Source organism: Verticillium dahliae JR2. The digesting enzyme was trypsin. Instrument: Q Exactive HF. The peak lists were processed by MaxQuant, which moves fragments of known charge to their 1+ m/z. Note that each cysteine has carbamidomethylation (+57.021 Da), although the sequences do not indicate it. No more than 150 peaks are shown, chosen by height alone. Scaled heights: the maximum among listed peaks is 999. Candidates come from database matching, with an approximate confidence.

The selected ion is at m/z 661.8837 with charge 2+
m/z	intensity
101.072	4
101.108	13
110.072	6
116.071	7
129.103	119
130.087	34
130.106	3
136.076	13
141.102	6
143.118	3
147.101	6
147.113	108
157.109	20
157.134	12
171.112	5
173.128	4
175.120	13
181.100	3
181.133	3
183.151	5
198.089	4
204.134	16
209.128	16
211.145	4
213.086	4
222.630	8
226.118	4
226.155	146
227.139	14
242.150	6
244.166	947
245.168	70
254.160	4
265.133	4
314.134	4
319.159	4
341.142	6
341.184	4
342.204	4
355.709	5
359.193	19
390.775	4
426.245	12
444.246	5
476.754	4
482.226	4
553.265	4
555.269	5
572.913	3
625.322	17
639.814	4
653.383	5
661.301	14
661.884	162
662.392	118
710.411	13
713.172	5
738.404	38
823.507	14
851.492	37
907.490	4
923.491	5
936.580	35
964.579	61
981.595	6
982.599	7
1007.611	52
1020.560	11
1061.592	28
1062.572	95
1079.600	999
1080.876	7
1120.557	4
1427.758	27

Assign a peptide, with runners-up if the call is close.
- RPWGQILLDPK 99%

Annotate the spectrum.
b9: 1079.600
y2: 244.166
prec^2: 661.884
y2-H2O: 226.155
y1-H2O: 129.103
prec^2 M+1: 662.392
y1: 147.113
b9-NH3: 1062.572
y2 M+1: 245.168
b8: 964.579
b6: 738.404
b7: 851.492
a8: 936.580
y1-NH3: 130.087
b9-H2O: 1061.592
y3: 359.193
b5: 625.322
y2-NH3: 227.139
K immonium: 101.108
a6: 710.411
b7^2: 426.245
int QI: 242.150
y3-H2O: 341.184
int DP: 213.086
int LLD: 342.204
Q immonium: 101.072
b2: 254.160
y1-H2O M+1: 130.106

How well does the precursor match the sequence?
The error is +1.7 ppm, given a calculated m/z of 661.8826.

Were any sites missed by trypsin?
Zero missed sites.

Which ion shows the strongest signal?
The m/z 1079.600 peak is b9, meaning the first 9 residues (RPWGQILLD), charge 1+.